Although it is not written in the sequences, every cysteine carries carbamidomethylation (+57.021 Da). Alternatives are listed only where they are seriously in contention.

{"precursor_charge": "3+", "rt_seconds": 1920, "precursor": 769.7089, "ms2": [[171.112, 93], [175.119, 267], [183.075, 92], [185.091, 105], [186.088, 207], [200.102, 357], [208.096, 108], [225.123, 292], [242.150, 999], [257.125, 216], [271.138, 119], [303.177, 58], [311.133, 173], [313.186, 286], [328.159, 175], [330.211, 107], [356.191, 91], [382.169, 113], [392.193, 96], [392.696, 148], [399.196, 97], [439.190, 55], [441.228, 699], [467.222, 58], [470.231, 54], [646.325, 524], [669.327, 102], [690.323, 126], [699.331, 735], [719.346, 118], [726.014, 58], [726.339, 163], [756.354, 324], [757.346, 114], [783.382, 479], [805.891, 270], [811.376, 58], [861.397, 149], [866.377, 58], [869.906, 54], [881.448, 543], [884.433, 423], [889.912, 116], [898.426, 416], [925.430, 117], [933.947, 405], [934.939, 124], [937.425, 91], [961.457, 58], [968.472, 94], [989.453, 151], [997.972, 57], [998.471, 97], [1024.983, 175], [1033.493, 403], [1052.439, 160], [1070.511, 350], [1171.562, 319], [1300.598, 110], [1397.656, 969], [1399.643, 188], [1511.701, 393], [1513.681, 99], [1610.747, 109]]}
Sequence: IQAQAGQVNPETWTHGSAQQR
How sure: very strong, 99%
Elemental formula: C97H151N33O33
Precursor error: -4.5 ppm
Matched intensity: 73%
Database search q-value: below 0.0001
Protein match: Metalloprotease (FRAAL5601, Q0RE77)
Location: 254-274
Precursor neutral mass: 2306.105 Da
Order not shown by the fragments: I1-Q2, G16-Q19
Ions assigned:
242.15 → b2
1397.66 → y12
699.33 → y12++
646.33 → y6
783.38 → y7
884.43 → y8
898.43 → y16++
933.95 → y17++
1033.49 → y19++
1511.70 → y13
200.10 → internal QA
1070.51 → y9
756.35 → y13++
1171.56 → y10
225.12 → b2-NH3
313.19 → b3
805.89 → y14++
175.12 → y1
257.13 → internal QQ
186.09 → internal GQ
328.16 → internal QAQ
1024.98 → y19-NH3++
989.45 → y18-NH3++
861.40 → y15-NH3++
690.32 → y12-H2O++
271.14 → internal AQA
925.43 → y17-NH3++
889.91 → y16-NH3++
1300.60 → y11
1610.75 → y14
399.20 → internal QAQA
998.47 → y18++ M+1
392.19 → y7++
356.19 → internal AGQV
303.18 → y2
997.97 → y18++
869.91 → y15++
Likely co-fragmented peptide: AVTSEDAM[Oxidation]TADWAR, charge 2, m/z 770.34; its peaks: b2 171.11, y6 719.35, y7 866.38, y8 937.43, y9 1052.44

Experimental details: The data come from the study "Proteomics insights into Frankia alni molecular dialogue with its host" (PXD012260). Biological source: Frankia alni ACN14a. Sample details: strain: ACN14a. The digest was prepared with trypsin. For these measurements the instrument was Q Exactive.